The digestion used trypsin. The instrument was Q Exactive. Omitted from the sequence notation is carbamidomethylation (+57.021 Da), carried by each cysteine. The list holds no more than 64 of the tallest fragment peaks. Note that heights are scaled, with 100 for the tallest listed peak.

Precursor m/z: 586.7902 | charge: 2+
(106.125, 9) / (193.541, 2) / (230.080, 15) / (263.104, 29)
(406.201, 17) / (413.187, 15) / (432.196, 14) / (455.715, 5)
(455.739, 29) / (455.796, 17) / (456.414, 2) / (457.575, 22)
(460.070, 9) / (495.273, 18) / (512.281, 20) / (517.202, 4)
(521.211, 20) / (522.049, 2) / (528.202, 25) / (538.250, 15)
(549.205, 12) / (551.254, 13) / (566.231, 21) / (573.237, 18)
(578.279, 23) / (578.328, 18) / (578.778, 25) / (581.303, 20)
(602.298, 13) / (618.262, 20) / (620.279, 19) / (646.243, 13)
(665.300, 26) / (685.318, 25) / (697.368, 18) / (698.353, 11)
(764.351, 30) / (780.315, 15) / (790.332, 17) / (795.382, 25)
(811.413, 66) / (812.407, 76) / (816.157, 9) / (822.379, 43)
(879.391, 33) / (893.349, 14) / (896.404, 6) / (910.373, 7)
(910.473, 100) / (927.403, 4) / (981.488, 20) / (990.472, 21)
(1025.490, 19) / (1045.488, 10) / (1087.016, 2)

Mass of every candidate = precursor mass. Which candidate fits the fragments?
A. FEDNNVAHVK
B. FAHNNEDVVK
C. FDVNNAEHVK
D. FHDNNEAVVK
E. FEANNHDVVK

The answer is C, FDVNNAEHVK. Matched b and y fragment ions: 3 for A, 2 for B, 10 for C, 2 for D and 2 for E.

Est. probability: 0.99
Fragment matches: 263.10 b2, 406.20 y7 2+, 455.74 y8 2+, 512.28 y4, 573.24 b5-NH3, 578.28 precursor-NH3 2+, 578.78 precursor-NH3 2+ iso1, 697.37 y6, 790.33 b7, 811.41 y7, 910.37 b8-NH3, 910.47 y8, 927.40 b8, 1025.49 y9